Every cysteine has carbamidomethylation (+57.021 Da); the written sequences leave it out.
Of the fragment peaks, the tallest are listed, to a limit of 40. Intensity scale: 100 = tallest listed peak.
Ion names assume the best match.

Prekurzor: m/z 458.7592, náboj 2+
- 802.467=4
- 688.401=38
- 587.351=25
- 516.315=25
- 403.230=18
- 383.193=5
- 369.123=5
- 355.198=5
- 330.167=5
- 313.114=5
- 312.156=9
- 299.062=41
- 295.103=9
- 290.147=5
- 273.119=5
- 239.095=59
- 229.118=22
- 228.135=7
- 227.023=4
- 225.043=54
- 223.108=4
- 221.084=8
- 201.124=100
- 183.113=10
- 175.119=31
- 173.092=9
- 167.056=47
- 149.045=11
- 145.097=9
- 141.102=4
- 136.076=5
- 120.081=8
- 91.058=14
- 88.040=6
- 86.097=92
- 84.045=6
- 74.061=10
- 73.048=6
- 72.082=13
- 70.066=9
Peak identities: y1 at 175.119, y2 at 290.147, y3 at 403.230, y4 at 516.315, y5 at 587.351, y6 at 688.401, b2 at 229.118, b3 at 330.167, y2-NH3 at 273.119, b3-H2O at 312.156, b4-H2O at 383.193, a1 at 88.040, a2 at 201.124, internal-TA-CO at 145.097, internal-TA at 173.092, imm. T at 74.061, imm. L/I at 86.097
Possible peptides:
#1 DLTAILDR (confident)
Error: +1.4 ppm | Bonds covered: 6 of 7 | Measured neutral mass: 915.504 Da | Order not shown by the fragments: D1-L2

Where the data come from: Proteins were subjected to digestion with trypsin. Ions fragmented via HCD.